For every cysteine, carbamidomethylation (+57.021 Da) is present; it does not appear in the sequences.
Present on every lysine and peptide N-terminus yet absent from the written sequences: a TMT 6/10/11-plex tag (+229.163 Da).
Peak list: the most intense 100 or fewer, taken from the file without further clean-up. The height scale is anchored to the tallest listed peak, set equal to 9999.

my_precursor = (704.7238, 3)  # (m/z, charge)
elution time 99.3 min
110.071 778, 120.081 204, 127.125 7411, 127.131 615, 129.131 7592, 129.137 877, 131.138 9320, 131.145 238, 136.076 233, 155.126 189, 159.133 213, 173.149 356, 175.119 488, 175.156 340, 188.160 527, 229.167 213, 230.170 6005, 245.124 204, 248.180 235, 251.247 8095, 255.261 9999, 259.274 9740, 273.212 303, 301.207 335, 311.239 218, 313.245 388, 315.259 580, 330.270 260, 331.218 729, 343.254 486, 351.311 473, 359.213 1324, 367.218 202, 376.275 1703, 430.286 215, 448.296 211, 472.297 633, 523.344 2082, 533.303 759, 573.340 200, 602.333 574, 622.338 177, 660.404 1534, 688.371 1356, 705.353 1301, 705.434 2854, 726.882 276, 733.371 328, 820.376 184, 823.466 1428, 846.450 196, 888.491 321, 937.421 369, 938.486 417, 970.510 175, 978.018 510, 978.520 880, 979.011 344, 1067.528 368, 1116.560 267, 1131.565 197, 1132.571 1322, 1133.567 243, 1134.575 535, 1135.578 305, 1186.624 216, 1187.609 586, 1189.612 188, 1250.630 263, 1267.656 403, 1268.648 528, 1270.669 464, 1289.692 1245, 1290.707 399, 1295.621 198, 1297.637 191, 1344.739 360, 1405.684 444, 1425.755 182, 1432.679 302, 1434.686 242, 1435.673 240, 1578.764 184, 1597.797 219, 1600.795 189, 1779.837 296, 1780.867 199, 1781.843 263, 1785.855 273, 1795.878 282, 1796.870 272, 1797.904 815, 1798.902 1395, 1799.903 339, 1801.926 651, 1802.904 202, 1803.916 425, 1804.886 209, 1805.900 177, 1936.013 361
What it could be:
1) ELTDKEDYHFK	firm
Molecular formula: C88[13C]12H153N18[15N]3O28 | Theoretical neutral mass: 2111.1508 Da | Precursor mass error: -0.6 ppm | Share of listed intensity explained: 45% | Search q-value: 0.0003 | Protein match: Uncharacterized protein (MGAL_10B004155, A0A8B6H9Y8) | Taxon: Mytilus galloprovincialis | Precursor neutral mass: 2111.150 Da | Order taken from the database: none
Interpreted peaks: 110.07 immonium H | 120.08 immonium F | 127.13 reporter ion | 127.13 reporter ion | 129.13 reporter ion | 129.14 reporter ion | 131.14 reporter ion | 131.15 reporter ion | 136.08 immonium Y | 230.17 tag ion | 331.22 a1 | 359.21 b1 | 376.28 y1 | 472.30 b2 | 523.34 y2 | 573.34 b3 | 660.40 y3 | 688.37 b4 | 726.88 b8++ | 823.47 y4 | 938.49 y5 | 1067.53 y6 | 1289.69 b7 | 1290.71 b7 13C

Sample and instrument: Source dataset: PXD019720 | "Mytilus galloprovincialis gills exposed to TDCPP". The material is from Mytilus galloprovincialis. Conditions of this sample: run type: fraction series; material: gills; mixed conditions: control, solvent control (acetone) and TDCPP 10 µg/L at 7 and 28 days; extract: high pH reversed-phase peptide fraction; fraction: fraction 4. The digesting enzyme was trypsin. MS/MS acquired on LTQ Orbitrap Elite.